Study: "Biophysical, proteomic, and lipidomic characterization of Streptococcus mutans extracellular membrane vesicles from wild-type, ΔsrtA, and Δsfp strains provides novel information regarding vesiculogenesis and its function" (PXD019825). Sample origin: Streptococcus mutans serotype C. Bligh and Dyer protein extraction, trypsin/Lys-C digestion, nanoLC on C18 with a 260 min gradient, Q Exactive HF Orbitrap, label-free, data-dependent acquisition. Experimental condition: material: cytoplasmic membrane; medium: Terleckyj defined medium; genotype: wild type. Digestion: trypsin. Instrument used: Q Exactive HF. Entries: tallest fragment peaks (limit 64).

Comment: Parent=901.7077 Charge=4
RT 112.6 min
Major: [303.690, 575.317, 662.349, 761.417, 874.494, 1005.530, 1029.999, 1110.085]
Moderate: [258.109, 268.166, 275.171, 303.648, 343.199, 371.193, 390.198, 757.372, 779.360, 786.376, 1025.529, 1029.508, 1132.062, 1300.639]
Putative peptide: LTEQGEVIGNKYGNKDVAYYNLEMLVSATLDR
Estimated probability: 60%
Alternative assignments: something unlisted (prob. 40%)
Fragment ions:
- EQ internal, 258.109
- KDV internal, 343.199
- y5, 575.317
- y6, 662.349
- b7, 757.372
- y7, 761.417
- b21 3+, 786.376
- y8, 874.494
- y9, 1005.530